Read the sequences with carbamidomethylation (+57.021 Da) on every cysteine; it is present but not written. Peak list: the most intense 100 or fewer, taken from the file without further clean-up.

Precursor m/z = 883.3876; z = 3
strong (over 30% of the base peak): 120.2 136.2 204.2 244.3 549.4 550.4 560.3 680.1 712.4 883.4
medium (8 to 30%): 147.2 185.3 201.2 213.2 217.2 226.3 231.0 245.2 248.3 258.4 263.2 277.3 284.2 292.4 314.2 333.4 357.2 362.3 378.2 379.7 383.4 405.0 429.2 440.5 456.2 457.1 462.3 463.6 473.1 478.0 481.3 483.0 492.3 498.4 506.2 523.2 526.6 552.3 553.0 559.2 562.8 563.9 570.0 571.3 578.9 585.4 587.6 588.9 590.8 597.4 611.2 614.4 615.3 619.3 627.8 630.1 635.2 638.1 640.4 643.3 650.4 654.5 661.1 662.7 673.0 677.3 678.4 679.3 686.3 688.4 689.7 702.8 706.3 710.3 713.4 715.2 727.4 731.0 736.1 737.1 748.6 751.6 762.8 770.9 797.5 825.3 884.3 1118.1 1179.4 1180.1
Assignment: N(deam)ESCSVNYTTDFIYQLYSEEGK (low) or NESCSVNYTTDFIYQLYSEEGK isolated at M+1 (very low) or NESCSVNYTTDFIYQ(deam)LYSEEGK (very low) or NESCSVN(deam)YTTDFIYQLYSEEGK (very low)
Protein: ATP-dependent 6-phosphofructokinase, platelet type (Pfkp, Q9WUA3); Protein positions: 637-658; Taxon: Mus musculus
Peak annotations (first sequence):
immonium F: 120.2
immonium Y: 136.2
y1: 147.2
y2: 204.2
a2: 217.2
b3-H2O: 314.2
y3: 333.4
y4: 462.3
b4: 492.3
y5: 549.4
b6: 678.4
y11-H2O++: 680.1
b12++: 710.3
y6: 712.4
y6 M+1: 713.4

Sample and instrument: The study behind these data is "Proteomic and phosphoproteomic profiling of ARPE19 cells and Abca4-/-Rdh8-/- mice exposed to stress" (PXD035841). Species in the dataset: Homo sapiens and Mus musculus. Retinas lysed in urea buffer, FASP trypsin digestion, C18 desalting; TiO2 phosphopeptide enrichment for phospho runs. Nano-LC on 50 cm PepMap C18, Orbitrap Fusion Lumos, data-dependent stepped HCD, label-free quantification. Conditions of this sample: genotype: Abca4-/-Rdh8-/- double knockout; material: retina. Proteins were digested with trypsin. Instrument: Orbitrap Fusion Lumos (fragmentation by HCD). Fragment m/z values are accurate only to about 0.5.